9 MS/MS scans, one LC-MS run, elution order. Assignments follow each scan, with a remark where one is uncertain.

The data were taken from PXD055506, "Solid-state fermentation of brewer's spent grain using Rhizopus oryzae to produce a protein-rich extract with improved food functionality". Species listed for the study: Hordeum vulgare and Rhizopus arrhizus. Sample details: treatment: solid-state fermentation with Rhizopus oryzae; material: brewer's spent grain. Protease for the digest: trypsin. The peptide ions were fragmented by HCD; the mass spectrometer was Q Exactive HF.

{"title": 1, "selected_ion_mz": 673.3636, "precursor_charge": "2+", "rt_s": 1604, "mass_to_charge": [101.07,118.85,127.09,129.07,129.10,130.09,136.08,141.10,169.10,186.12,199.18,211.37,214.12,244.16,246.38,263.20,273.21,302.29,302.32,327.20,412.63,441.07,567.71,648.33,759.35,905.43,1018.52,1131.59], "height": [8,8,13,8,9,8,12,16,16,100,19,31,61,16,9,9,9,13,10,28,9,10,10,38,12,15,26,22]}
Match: NVLIEQPYGSPK picked at isotope +1
Est. probability: 90%
Chemical formula: C61H97N15O19 | Bonds covered: 5 of 11
Ions assigned: y2+ 244.16, y6+ 648.33, y8+ 905.43, y9+ 1018.52, y10+ 1131.59, b2+ 214.12, b3+ 327.20, y1-H2O+ 129.10, y1-NH3+ 130.09, a2+ 186.12, immonium Q 101.07, immonium Y 136.08

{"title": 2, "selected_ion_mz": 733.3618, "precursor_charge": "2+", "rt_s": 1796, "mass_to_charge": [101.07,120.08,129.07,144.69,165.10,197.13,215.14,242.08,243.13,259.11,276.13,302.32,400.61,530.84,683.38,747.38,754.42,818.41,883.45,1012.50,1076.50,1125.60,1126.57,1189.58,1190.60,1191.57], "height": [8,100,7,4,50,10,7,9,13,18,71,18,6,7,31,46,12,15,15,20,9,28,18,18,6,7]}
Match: FQLEEAPSGM[Oxidation]LAR picked at isotope +1
Est. probability: 80%
Ions assigned: y7+ 747.38, y8+ 818.41, y10+ 1076.50, y11+ 1189.58, b2+ 276.13, y7-CH4SO+ 683.38, y8-CH4SO+ 754.42, y9-CH4SO+ 883.45, y10-CH4SO+ 1012.50, b2-NH3+ 259.11, int. LE-CO 215.14, int. LE 243.13, immonium Q 101.07, immonium F 120.08

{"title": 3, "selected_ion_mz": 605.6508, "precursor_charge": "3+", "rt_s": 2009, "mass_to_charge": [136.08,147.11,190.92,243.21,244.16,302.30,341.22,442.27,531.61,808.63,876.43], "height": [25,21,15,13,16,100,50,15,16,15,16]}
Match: IGTDPIDRDIEFTPPK picked at isotope +1
Est. probability: 90%
Chemical formula: C81H128N20O27 | Bonds covered: 4 of 15
Ions assigned: y1+ 147.11, y2+ 244.16, y3+ 341.22, y4+ 442.27

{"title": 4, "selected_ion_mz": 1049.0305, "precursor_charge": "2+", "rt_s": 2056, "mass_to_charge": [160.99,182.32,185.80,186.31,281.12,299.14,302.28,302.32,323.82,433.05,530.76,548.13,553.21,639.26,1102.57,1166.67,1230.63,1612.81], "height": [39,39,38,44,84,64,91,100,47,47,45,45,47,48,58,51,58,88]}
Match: ANPSNPGDIGAPM[Oxidation]SGVVVEIR picked at isotope +1
Est. probability: 50%
Ions assigned: y10+ 1102.57, y12+ 1230.63, y16+ 1612.81

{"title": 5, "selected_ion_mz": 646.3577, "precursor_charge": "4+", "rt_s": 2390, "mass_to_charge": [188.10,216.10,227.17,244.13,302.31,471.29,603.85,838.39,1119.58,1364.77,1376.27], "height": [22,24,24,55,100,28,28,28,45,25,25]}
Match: NTVVVIHSVGPVLM[Oxidation]PWIDHPNIK picked at isotope +1
Est. probability: 60%
Ions assigned: y4+ 471.29, y9+ 1119.58, b2+ 216.10, a2+ 188.10, int. SVG 244.13

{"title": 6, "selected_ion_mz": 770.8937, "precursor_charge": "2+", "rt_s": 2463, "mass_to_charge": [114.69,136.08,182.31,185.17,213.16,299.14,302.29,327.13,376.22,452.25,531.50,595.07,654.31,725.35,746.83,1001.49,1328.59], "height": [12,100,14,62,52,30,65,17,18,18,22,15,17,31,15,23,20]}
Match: IVYYYIASDGTFK picked at isotope +1
Est. probability: 99%
Chemical formula: C75H106N14O21 | Bonds covered: 6 of 12
Ions assigned: y4+ 452.25, y6+ 654.31, y7+ 725.35, y9+ 1001.49, b2+ 213.16, b3+ 376.22, a2+ 185.17, int. YY-CO 299.14, int. YY 327.13, immonium Y 136.08

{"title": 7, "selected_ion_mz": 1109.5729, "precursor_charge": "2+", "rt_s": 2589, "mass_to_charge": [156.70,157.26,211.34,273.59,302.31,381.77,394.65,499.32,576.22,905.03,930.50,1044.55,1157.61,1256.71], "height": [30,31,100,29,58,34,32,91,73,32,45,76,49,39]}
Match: STPAEYDVVVIGGGPGGYPAAIK
Est. probability: 60%
Ions assigned: y5+ 499.32, y10+ 930.50, y12+ 1044.55, y13+ 1157.61, y14+ 1256.71, int. PAEYD 576.22

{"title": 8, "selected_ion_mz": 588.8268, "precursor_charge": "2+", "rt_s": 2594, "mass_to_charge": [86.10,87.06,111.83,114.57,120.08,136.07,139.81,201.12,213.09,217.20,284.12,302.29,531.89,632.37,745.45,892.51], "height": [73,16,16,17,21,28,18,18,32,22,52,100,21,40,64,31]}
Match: DPAFLVLTGSR picked at isotope +1
Est. probability: 90%
Chemical formula: C53H86N14O16 | Bonds covered: 4 of 10
Ions assigned: y6+ 632.37, y7+ 745.45, y8+ 892.51, b2+ 213.09, b3+ 284.12, immonium L/I 86.10, immonium F 120.08

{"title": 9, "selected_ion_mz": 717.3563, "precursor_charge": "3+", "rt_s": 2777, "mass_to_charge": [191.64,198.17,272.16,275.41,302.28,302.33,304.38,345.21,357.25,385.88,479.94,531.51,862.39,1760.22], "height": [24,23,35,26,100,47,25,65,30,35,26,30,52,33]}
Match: LTGITGIVNGM[Oxidation]DVSEWDPTK picked at isotope +1
Est. probability: 60%
Ions assigned: y3+ 345.21, y7+ 862.39, b3+ 272.16